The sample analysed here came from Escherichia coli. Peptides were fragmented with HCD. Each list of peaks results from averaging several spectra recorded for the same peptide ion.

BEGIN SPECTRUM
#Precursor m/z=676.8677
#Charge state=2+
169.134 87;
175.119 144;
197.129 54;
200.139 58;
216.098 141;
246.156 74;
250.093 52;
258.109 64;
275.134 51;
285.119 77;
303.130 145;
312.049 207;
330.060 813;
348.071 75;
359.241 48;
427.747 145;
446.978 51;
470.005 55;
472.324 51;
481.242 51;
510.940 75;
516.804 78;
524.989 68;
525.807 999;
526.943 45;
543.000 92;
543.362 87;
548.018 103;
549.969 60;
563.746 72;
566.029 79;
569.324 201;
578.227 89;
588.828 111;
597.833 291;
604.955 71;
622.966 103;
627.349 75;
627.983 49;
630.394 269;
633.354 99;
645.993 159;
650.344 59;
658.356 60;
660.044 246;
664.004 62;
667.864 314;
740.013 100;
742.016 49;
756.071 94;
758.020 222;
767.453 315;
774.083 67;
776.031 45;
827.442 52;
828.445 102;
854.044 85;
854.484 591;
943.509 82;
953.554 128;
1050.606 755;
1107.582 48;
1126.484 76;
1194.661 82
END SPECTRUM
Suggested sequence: SAGSPVSHSALIAR
Estimated confidence: 0.99
Mods: none; Explained intensity: 58%; Bonds covered: 13 of 13; Source protein: PEP-dependent dihydroxyacetone kinase, phosphoryl donor subunit DhaM (dhaM, P37349); Protein's organism: Escherichia coli; Order taken from the database: none
Fragment assignments: 169.134 int. PV-CO; 175.119 y1; 197.129 int. PV; 216.098 b3; 246.156 y2; 275.134 a4; 285.119 b4-H2O; 303.130 b4; 359.241 y3; 427.747 y8^2; 472.324 y4; 481.242 b6-H2O; 516.804 y10-H2O^2; 525.807 y10^2; 543.362 y5; 569.324 y11^2; 588.828 y12-H2O^2; 597.833 y12^2; 630.394 y6; 633.354 y13^2; 667.864 p-H2O^2; 767.453 y7; 854.484 y8; 953.554 y9; 1050.606 y10; 1107.582 b12; 1194.661 y12